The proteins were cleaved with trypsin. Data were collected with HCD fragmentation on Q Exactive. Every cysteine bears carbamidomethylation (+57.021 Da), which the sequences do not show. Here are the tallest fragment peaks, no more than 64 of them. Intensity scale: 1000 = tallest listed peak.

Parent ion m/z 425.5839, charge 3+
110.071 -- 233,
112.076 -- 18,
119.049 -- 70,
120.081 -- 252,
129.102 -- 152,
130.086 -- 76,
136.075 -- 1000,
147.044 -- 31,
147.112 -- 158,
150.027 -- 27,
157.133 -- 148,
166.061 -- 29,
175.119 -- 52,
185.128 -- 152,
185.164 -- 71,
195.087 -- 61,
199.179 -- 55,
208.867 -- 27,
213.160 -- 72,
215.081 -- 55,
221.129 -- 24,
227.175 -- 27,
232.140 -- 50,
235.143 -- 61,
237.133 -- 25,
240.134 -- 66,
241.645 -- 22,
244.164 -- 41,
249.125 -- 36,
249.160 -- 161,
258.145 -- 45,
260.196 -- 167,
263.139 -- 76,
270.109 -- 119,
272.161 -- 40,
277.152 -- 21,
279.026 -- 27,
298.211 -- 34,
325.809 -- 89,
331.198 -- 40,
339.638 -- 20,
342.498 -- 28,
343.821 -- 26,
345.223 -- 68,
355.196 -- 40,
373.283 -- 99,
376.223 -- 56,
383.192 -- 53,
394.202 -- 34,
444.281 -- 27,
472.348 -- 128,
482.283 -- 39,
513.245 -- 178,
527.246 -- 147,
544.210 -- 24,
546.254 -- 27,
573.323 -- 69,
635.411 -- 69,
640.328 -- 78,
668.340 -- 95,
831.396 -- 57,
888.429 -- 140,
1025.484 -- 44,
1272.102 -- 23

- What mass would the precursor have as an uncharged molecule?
  It comes to 1273.730 Da, via (m/z − 1.00728) × 3.

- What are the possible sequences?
  KEPGDLYVILK
Reliability: 99%
Close rivals: none in contention

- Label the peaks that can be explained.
  136.08: imm Y, 260.20: y2, 147.11: y1, 129.10: y1-H2O, 527.25: b5, 472.35: y4, 270.11: PGD internal, 373.28: y3, 640.33: b6, 130.09: y1-NH3, 635.41: y5, 240.13: b2-H2O, 376.22: LYV internal, 383.19: PGDL internal, 258.15: b2, 355.20: b3, 546.25: PGDLY internal

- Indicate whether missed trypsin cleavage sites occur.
  1, C-terminal to K1.

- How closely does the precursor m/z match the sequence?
  Since the calculated m/z is 425.5833, the error works out to +1.3 ppm.

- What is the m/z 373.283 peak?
  Peak m/z 373.283 -> y3: the last 3 residues (ILK), charge 1+.

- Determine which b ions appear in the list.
  b2, b3, b5 and b6.